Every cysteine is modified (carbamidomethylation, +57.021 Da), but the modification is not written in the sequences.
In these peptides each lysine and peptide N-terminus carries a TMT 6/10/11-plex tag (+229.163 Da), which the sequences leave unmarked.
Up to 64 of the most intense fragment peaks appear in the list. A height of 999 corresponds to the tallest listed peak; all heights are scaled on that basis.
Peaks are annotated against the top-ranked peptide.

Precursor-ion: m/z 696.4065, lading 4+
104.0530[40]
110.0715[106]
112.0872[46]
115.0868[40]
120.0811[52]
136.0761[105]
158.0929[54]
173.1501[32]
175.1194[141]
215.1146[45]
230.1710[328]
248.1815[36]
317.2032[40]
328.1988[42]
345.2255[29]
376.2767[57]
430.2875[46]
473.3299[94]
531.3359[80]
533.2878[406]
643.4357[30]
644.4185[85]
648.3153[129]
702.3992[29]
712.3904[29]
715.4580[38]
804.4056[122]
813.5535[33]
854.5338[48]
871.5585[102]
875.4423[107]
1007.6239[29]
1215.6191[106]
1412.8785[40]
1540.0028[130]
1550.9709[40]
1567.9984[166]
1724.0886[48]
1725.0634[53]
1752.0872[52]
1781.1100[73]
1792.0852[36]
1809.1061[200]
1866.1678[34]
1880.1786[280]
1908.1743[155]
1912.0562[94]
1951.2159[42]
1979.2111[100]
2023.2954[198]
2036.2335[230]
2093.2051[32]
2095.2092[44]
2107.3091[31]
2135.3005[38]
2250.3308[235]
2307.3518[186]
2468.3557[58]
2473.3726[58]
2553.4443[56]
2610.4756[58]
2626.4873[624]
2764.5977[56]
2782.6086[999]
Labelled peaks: y1 = 175.12, y3 = 345.23, y5 = 533.29, y6 = 648.32, y8 = 804.41, y9 = 875.44, y13 = 1215.62, y17 = 1912.06, b1 = 317.20, b2 = 430.29, b3 = 531.34, b4 = 644.42, b5 = 715.46, b6 = 871.56, b10 = 1568.00, b12 = 1752.09, b13 = 1809.11, b14 = 1908.17, b15 = 1979.21, b16 = 2036.23, b17 = 2135.30, b18 = 2250.33, b19 = 2307.35, y1-NH3 = 158.09, y2-NH3 = 215.11, y3-NH3 = 328.20, b6-NH3 = 854.53, b10-NH3 = 1550.97, b13-NH3 = 1792.09, a10 = 1540.00, a12 = 1724.09, a13 = 1781.11, a14 = 1880.18, a15 = 1951.22, a17 = 2107.31, p = 2782.61, Imm-M = 104.05, Imm-R-NH3 = 112.09, whole tag = 230.17
First choice: SLTLARPLKEPSGVAGVDGMLGR
Match probability: 99%
Precursor error: +1.0 ppm
Backbone bonds with an ion: 17 of 22
Organism: Homo sapiens
Precursor neutral mass: 2781.597 Da

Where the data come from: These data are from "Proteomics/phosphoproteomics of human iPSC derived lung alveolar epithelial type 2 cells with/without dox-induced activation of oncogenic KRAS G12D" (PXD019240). The sample material stems from Homo sapiens. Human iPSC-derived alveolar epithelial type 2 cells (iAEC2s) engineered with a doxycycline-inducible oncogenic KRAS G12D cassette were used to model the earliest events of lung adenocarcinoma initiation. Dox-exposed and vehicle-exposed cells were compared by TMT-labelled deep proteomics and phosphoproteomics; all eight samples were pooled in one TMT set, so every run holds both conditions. Conditions of this sample: strain: iPSC line with NKX2-1 GFP and SFTPC tdTomato reporters; material: iPSC-derived alveolar epithelial type 2 cells; genotype: doxycycline-inducible KRAS G12D in AAVS1; extract: whole proteome; tmt mix: doxycycline vs vehicle. Cleaved with trypsin. Note that the instrument was Q Exactive HF-X. Peaks come from MaxQuant's processed lists, in which most multiply charged fragments are given as 1+.